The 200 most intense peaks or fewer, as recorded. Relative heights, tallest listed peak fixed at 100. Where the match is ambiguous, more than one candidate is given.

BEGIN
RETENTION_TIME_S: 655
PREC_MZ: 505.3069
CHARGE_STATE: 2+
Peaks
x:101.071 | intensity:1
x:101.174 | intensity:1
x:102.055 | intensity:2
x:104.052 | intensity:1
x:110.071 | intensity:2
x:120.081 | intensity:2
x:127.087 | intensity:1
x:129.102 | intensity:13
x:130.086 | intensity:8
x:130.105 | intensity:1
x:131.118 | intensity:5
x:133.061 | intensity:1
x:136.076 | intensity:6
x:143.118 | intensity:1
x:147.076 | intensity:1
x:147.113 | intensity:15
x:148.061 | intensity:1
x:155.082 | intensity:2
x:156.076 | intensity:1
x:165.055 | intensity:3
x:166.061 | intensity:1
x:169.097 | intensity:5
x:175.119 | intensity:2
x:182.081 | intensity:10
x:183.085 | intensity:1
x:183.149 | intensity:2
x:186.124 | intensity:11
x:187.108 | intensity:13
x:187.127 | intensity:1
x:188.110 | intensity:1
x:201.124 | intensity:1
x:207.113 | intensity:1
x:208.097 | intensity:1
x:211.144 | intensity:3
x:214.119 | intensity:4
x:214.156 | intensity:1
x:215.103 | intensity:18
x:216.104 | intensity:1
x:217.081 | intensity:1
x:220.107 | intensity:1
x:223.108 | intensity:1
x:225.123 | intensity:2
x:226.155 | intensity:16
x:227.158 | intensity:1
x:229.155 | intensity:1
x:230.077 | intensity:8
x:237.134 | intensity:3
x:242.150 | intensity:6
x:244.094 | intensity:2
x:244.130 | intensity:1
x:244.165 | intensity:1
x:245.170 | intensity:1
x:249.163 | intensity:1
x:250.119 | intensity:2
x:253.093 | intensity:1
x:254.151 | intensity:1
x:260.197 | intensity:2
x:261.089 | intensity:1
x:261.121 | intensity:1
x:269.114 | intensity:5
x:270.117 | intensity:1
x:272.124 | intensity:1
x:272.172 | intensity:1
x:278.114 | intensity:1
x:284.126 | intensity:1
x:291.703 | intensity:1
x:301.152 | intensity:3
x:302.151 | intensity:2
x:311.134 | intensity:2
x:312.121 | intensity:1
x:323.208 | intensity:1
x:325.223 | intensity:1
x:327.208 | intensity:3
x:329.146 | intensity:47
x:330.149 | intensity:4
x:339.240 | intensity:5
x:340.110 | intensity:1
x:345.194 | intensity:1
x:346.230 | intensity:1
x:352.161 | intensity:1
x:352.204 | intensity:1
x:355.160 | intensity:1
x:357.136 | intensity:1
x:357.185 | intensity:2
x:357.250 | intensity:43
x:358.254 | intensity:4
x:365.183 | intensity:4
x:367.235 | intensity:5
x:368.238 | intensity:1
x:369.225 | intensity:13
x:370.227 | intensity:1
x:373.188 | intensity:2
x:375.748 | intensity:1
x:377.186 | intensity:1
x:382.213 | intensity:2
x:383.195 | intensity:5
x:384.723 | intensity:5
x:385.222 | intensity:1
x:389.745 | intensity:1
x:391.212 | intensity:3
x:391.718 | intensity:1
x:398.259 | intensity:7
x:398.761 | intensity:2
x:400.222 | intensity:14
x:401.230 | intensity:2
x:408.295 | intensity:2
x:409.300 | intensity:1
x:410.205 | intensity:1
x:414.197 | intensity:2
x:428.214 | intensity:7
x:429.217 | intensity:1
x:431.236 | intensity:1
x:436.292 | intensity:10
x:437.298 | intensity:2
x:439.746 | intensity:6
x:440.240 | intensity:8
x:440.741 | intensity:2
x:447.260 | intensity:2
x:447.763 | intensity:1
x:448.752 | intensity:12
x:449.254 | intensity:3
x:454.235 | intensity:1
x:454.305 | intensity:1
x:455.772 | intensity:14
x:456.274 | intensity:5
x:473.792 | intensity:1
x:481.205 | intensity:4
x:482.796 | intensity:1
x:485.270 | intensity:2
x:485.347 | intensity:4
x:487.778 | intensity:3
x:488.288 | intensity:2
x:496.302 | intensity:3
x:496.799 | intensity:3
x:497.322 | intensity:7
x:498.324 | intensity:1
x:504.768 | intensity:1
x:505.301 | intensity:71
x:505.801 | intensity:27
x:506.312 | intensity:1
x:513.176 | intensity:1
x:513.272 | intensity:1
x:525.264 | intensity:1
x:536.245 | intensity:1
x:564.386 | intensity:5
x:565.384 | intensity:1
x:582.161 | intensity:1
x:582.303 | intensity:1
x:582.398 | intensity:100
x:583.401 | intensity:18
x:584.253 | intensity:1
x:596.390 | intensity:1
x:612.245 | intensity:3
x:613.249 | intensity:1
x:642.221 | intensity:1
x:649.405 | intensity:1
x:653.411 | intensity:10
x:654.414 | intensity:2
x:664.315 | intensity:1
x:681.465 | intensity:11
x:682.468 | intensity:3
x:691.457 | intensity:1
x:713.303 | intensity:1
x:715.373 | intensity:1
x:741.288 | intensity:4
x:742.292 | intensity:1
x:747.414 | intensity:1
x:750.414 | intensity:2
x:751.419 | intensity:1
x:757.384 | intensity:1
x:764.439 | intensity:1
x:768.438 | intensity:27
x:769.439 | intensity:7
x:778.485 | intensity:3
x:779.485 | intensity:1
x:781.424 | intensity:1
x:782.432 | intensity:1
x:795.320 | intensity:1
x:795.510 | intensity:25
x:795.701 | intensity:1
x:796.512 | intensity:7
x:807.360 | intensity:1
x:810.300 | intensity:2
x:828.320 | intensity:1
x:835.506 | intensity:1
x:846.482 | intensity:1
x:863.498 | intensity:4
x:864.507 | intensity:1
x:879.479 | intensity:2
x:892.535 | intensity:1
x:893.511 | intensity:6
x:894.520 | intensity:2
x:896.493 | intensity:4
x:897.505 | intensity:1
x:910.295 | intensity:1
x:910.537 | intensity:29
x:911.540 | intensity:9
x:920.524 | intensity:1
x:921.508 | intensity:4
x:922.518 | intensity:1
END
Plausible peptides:
- VDNVPKPIK 99%
Modifications: none
Molecular formula: C46H80N12O13
Error: +2.4 ppm
Observed mass: 1008.599 Da
Cleavage: one end was not made by the enzyme
Residues whose order the peaks leave open: none
Peak annotations: 129.10 -> y1-H2O, 130.09 -> y1-NH3, 130.11 -> y1-H2O M+1, 147.11 -> y1, 183.15 -> PI-CO internal, 186.12 -> NV-CO internal, 187.11 -> a2, 187.13 -> NV-CO internal M+1, 188.11 -> a2 M+1, 211.14 -> PI internal, 214.12 -> NV internal, 215.10 -> b2, 216.10 -> b2 M+1, 226.16 -> PK internal, 227.16 -> PK internal M+1, 230.08 -> DN internal, 260.20 -> y2, 291.70 -> y5++, 301.15 -> a3, 311.13 -> b3-H2O, 312.12 -> b3-NH3, 323.21 -> PKP internal, 325.22 -> VPK internal, 329.15 -> b3, 330.15 -> b3 M+1, 339.24 -> y3-H2O, 357.25 -> y3, 358.25 -> y3 M+1, 389.75 -> y7-NH3++, 398.26 -> y7++, 398.76 -> y7++ M+1, 400.22 -> a4, 410.21 -> b4-H2O, 428.21 -> b4, 429.22 -> b4 M+1, 436.29 -> PKPI internal, 437.30 -> PKPI internal M+1, 447.26 -> y8-NH3++, 447.76 -> y8-NH3++ M+1, 455.77 -> y8++, 456.27 -> y8++ M+1, 485.35 -> y4, 496.30 -> p-H2O++, 525.26 -> b5, 582.40 -> y5, 583.40 -> y5 M+1, 681.47 -> y6, 682.47 -> y6 M+1, 750.41 -> b7, 751.42 -> b7 M+1, 778.49 -> y7-NH3, 779.49 -> y7-NH3 M+1, 795.51 -> y7, 796.51 -> y7 M+1, 835.51 -> a8, 863.50 -> b8, 864.51 -> b8 M+1, 893.51 -> y8-NH3, 894.52 -> y8-NH3 M+1, 910.54 -> y8, 911.54 -> y8 M+1

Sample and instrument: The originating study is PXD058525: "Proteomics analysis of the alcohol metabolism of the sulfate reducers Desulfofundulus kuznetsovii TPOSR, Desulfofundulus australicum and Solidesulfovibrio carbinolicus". Sample details: organism: Desulfofundulus kuznetsovii; strain: TPOSR; material: cells; genotype: wild type; treatment: electron donor: butanol; dose: 5 mM; medium: sulfate basal medium with cobalt and vitamin B12; time: mid-exponential phase; setting: 55 °C. The sample was digested using trypsin. Spectra from Orbitrap Exploris 480, fragmentation method HCD.